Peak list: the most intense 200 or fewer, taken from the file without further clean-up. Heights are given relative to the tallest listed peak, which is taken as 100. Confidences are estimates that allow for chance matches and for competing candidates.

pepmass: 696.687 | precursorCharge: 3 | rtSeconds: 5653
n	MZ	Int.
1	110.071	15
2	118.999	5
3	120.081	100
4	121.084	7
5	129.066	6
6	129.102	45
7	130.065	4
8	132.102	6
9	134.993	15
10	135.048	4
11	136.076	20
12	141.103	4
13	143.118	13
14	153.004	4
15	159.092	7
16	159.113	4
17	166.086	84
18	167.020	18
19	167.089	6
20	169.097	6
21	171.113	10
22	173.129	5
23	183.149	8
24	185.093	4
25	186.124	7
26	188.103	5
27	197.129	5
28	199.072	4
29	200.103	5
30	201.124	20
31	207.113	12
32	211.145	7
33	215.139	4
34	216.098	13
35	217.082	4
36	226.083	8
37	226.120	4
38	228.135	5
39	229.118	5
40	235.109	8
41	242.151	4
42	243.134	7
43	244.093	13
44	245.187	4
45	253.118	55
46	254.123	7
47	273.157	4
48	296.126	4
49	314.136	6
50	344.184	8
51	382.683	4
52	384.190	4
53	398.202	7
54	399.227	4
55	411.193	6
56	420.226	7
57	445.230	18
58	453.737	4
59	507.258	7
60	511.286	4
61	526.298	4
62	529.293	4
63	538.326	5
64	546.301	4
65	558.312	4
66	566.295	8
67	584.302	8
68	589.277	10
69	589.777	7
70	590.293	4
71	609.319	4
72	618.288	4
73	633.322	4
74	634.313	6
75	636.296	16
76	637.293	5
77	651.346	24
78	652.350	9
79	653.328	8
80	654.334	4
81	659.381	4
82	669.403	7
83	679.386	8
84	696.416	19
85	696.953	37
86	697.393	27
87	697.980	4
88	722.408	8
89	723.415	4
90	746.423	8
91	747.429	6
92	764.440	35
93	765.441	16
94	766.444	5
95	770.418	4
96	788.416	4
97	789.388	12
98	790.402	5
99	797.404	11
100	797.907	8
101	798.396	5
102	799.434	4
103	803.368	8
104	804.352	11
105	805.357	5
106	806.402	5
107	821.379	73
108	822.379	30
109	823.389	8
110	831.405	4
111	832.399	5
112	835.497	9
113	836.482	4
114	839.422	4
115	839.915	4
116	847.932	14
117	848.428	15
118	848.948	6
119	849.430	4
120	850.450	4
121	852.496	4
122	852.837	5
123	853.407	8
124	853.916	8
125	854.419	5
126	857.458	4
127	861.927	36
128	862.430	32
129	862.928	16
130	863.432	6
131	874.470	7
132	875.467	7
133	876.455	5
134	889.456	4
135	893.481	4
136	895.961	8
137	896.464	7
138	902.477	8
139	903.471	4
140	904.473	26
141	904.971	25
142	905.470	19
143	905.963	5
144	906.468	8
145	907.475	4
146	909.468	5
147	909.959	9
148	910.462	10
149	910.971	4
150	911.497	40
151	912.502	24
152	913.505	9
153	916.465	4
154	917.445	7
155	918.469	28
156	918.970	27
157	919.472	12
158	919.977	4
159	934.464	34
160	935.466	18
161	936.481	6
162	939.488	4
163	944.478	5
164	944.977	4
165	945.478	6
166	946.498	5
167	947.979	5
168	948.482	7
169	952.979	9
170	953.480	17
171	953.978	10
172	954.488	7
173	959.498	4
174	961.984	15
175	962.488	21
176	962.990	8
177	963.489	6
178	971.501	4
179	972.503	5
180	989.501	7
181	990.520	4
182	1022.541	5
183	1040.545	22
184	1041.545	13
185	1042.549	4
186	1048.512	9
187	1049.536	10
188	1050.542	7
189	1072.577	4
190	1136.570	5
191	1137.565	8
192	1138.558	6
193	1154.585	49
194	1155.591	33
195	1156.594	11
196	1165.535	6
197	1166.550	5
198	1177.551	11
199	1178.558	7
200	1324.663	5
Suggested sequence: KGSFSEQGINEFLRELSF (confident)
Cleavages seen: 15 of 17; Protein match: Protein disulfide-isomerase A6 (PDIA6, Q15084); Residues: 373-390; Protein's organism: Homo sapiens; Neutral mass: 2087.039 Da
Fragment matches: F immonium at 120.081, F immonium 13C at 121.084, int. GI-CO at 143.118, y(1) at 166.086, y(1) 13C at 167.089, b(2)-NH3 at 169.097, int. GI at 171.113, int. LS-CO at 173.129, b(2) at 186.124, int. SE-H2O at 199.072, int. LS at 201.124, int. EL-CO at 215.139, int. NE-CO at 216.098, int. SE at 217.082, int. NE-H2O at 226.083, int. IN at 228.135, y(2)-H2O at 235.109, int. EL at 243.134, int. NE at 244.093, y(2) at 253.118, y(2) 13C at 254.123, b(3) at 273.157, b(7) 2+ at 382.683, b(8) 2+ at 411.193, b(4) at 420.226, b(5) at 507.258, int. EFLR at 546.301, b(11) 2+ at 589.277, b(11) 2+ 13C at 589.777, b(6)-H2O at 618.288, b(6) at 636.296, y(5) at 651.346, y(5) 13C at 652.350, y(6)-H2O at 746.423, y(6)-H2O 13C at 747.429, b(14) 2+ at 797.404, b(14) 2+ 13C at 797.907, b(8)-H2O at 803.368, b(8)-NH3 at 804.352, b(8)-NH3 13C at 805.357, b(8) at 821.379, b(8) 13C at 822.379, b(8) 13C2 at 823.389, b(15)-NH3 2+ at 853.407, b(15) 2+ at 861.927, b(15) 2+ 13C at 862.430, b(15) 2+ 13C2 at 862.928, b(15) 2+ 13C3 at 863.432, y(7)-H2O at 893.481, a(9) at 906.468, a(9) 13C at 907.475, b(16)-H2O 2+ at 909.468, b(16)-NH3 2+ at 909.959, b(16)-NH3 2+ 13C at 910.462, b(16)-NH3 2+ 13C2 at 910.971, y(7) at 911.497, y(7) 13C at 912.502, y(7) 13C2 at 913.505, b(9)-NH3 at 917.445, b(16) 2+ at 918.469, b(16) 2+ 13C at 918.970, b(16) 2+ 13C2 at 919.472, b(16) 2+ 13C3 at 919.977, b(9) at 934.464, b(9) 13C at 935.466, b(17)-H2O 2+ at 952.979, b(17)-NH3 2+ at 953.480, b(17)-NH3 2+ 13C at 953.978, b(17)-NH3 2+ 13C2 at 954.488, b(17) 2+ at 961.984, b(17) 2+ 13C at 962.488, b(17) 2+ 13C2 at 962.990, b(17) 2+ 13C3 at 963.489, y(8)-H2O at 1022.541, y(8) at 1040.545, y(8) 13C at 1041.545, y(8) 13C2 at 1042.549, b(10) at 1048.512, y(9)-H2O at 1136.570, y(9)-NH3 at 1137.565, y(9)-NH3 13C at 1138.558, y(9) at 1154.585, y(9) 13C at 1155.591, y(9) 13C2 at 1156.594, b(11) at 1177.551, b(11) 13C at 1178.558

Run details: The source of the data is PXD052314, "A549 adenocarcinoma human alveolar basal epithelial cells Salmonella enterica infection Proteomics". Organisms in this study: Escherichia coli and Homo sapiens. Conditions of this sample: strain: A549; material: cells. Measurement was carried out with no protease digestion. Setup: Orbitrap Exploris 480, HCD.